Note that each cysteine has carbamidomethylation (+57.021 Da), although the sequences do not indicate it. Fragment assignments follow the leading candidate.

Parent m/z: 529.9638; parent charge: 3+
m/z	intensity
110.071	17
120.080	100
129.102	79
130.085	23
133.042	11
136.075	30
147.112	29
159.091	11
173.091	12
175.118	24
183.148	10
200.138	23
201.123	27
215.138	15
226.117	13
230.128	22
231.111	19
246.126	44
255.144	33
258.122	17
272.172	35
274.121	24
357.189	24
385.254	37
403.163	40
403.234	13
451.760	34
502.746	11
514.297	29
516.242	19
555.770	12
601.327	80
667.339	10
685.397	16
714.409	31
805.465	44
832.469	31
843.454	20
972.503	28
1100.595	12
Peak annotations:
120.08  immonium F
175.12  y1
201.12  int. LS
255.14  y2-NH3
258.12  b2-H2O
272.17  y2
357.19  b3-H2O
385.25  y3
514.30  y4
601.33  y5
714.41  y6
843.45  y7
972.50  y8
1100.60  y9
Potential peptides:
1. QFVLKEELSELPR (0.99)
Mods: none
Molecular formula: C72H118N18O22
Backbone bonds with an ion: 9 of 12
Species: Mytilus edulis

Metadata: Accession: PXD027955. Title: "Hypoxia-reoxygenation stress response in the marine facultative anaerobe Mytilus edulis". Sample origin: Mytilus edulis. Experimental condition: material: digestive gland mitochondria; extract: phosphoprotein enrichment; treatment: normoxic control. Enzyme: trypsin. Spectrometer: Q Exactive.